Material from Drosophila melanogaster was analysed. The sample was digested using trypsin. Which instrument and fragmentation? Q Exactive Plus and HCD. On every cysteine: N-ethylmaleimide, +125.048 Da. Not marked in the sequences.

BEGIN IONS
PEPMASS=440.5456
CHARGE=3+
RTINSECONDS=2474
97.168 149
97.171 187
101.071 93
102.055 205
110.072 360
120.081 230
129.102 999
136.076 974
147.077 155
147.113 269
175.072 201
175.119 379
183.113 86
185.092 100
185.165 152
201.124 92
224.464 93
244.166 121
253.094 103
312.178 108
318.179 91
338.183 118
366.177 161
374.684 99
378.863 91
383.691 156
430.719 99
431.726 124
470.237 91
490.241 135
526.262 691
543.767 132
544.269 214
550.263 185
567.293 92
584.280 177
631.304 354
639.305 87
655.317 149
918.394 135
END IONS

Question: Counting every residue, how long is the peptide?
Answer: Peptide length = 11 residues.

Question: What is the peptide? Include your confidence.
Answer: SSVKNDYSTYR 99%

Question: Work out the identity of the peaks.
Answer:
- imm. Y, 136.076
- a2+, 147.077
- b2+, 175.072
- y1+, 175.119
- y2+, 338.183
- y4+, 526.262
- b6+, 631.304
- y7+, 918.394

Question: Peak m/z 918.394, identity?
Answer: The signal at m/z 918.394 corresponds to y7+, namely the last 7 residues (NDYSTYR), charge 1+.

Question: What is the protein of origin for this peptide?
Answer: Cytoplasmic FMR1-interacting protein (Cyfip, Q9VF87), residues 179 to 189 (not unique: other genes encoding it, 1).

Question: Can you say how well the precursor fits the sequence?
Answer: Expected m/z 440.5457; deviation -0.3 ppm.